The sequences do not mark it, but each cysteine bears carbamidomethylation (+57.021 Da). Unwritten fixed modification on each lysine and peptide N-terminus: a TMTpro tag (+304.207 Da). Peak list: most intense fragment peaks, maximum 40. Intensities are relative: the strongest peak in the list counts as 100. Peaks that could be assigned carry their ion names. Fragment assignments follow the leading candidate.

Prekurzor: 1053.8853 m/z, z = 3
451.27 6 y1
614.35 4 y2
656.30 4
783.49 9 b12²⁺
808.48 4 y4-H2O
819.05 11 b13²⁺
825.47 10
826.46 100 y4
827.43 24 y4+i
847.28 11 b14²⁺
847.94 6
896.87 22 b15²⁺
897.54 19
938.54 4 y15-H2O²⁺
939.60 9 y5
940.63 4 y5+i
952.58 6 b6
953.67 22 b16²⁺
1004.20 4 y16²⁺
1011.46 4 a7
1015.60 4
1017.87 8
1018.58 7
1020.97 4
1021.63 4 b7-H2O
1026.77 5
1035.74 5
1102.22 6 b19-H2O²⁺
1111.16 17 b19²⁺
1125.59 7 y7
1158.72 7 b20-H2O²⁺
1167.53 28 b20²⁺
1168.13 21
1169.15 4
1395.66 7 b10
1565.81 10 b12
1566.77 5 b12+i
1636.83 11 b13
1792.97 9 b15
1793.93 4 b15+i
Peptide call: SACSLESNLEGLAGVLEADLPN[+0.9840]YK
Confidence: 0.95
Other contenders: -
PTMs: deamidation on N22
Chemical formula: C125[13C]14H225N29[15N]4O47S
Theoretical neutral mass: 3158.6302 Da
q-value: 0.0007
From protein: Nuclear cap-binding protein subunit 1 (NCBP1, Q09161)
Location: 42-65
Measured neutral mass: 3158.634 Da

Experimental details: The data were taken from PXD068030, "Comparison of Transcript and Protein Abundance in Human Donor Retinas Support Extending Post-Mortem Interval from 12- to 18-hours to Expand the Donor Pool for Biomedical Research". The biological source of the sample is Homo sapiens. Conditions of this sample: material: retina (macular punch inferior to fovea); mixed in multiplex: post-mortem interval 12 h and 18 h, 7 donors; fraction: high pH fraction 26% acetonitrile. Proteins were subjected to digestion with trypsin. The spectra come from Orbitrap Eclipse, and fragmentation was by CID. Expect fragment mass errors of up to 0.5 m/z.